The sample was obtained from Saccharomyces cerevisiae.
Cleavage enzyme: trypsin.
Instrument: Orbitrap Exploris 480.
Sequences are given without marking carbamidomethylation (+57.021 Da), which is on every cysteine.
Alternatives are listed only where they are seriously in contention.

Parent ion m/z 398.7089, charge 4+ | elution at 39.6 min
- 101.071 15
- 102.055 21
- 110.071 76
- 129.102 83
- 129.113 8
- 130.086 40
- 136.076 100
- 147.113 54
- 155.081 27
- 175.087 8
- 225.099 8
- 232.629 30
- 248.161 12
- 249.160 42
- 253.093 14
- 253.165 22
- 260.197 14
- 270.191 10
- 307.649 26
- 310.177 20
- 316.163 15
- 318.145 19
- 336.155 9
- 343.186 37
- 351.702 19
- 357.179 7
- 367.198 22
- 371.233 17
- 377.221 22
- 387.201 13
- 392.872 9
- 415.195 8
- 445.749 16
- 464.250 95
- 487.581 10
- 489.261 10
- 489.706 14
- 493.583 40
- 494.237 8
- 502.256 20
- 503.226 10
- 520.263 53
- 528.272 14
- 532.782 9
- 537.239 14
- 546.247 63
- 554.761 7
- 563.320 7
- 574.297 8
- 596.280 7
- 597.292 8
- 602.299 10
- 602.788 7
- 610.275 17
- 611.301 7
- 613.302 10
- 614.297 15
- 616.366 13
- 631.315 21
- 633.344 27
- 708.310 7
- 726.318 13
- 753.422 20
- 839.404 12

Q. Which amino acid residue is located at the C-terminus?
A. Lysine, symbol K.

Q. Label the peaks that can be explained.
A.
101.071  Q immonium
102.055  E immonium
110.071  H immonium
129.102  y1-H2O
129.113  R immonium
130.086  y1-NH3
147.113  y1
253.165  b2-NH3
260.197  y2
270.191  b2
357.179  internal DLQ
371.233  a3
377.221  y6^2+
415.195  internal REE
445.749  y7^2+
489.261  y8^2+
493.583  y12^3+
494.237  internal HDLQ
528.272  b4
532.782  y9^2+
537.239  b9-H2O^2+
546.247  b9^2+
597.292  y10^2+
602.788  b10^2+
616.366  y5
753.422  y6
839.404  b7

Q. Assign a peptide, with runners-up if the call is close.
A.
1. IREESSHHDLQIK	0.99

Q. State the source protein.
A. Protein FMP32, mitochondrial (FMP32, P43557), residues 148 to 160.

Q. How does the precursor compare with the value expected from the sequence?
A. Calculation gives m/z 398.7101, hence an error of -3.1 ppm.